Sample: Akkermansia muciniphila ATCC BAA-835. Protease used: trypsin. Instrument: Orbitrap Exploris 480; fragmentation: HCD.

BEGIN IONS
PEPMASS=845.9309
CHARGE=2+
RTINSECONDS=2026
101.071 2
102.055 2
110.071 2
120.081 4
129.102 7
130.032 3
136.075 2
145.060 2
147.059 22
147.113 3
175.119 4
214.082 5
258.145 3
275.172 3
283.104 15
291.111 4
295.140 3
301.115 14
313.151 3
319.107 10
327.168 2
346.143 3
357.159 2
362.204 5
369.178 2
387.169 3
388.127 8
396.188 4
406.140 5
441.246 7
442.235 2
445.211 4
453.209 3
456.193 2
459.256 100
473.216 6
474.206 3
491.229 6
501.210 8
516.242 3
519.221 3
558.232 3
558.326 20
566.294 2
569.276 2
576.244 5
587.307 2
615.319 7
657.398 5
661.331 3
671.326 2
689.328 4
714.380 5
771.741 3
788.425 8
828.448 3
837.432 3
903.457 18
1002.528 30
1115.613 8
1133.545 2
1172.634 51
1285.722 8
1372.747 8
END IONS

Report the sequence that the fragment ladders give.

Precursor m/z 845.9309, charge 2+, neutral mass 1689.847 Da.

y ladder, starting at 19.018 for water plus a proton, read from the C-terminus:
y1 147.113: +128.095 = K
y2 275.172: +128.059 = Q
y3 362.204: +87.032 = S
y4 459.256: +97.052 = P
y5 558.326: +99.070 = V
y6 657.398: +99.072 = V
y7 788.425: +131.027 = M
y8 903.457: +115.032 = D
y9 1002.528: +99.071 = V
y10 1115.613: +113.085 = L/I
y11 1172.634: +57.021 = G
y12 1285.722: +113.088 = L/I
y13 1372.747: +87.025 = S
Between the last y ion and the whole peptide (MH+): 318.11 = an unread stretch

Stepping through the b ions from the N-terminus, beginning from a proton (1.007):
b2 145.060: +144.053 = a gap consistent with G + S
b? 319.107: +174.047 = a gap consistent with A + C, or S + S
b? 406.140: +87.033 = S
b? 519.221: +113.081 = L/I
b? 576.244: +57.023 = G
b? 689.328: +113.084 = L/I
b? 1133.545: +444.217 = an unread stretch

That gives {144.053}{174.047}SLGLVDMVVPSQK; these steps do not settle the rest. I and L are not distinguished.

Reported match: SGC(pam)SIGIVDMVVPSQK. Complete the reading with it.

SG weighs 144.053, for the gap of 144.053.
C(pam) weighs 174.046, for the gap of 174.047.
Whole peptide: calculated 1689.843 Da, measured 1689.847.

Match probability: 0.90
What each peak is: 101.071 (imm. Q), 129.102 (y1-H2O), 145.060 (b2), 147.113 (y1), 258.145 (y2-NH3), 275.172 (y2), 291.111 (a3), 295.140 (PSQ-H2O internal), 313.151 (PSQ internal), 319.107 (b3), 346.143 (VDM internal), 362.204 (y3), 388.127 (b4-H2O), 406.140 (b4), 441.246 (y4-H2O), 442.235 (y4-NH3), 445.211 (VDMV internal), 459.256 (y4), 491.229 (a5), 501.210 (b5-H2O), 519.221 (b5), 558.232 (b6-H2O), 558.326 (y5), 576.244 (b6), 657.398 (y6), 661.331 (a7), 671.326 (b7-H2O), 689.328 (b7), 788.425 (y7), 903.457 (y8), 1002.528 (y9), 1115.613 (y10), 1133.545 (b11), 1172.634 (y11), 1285.722 (y12), 1372.747 (y13)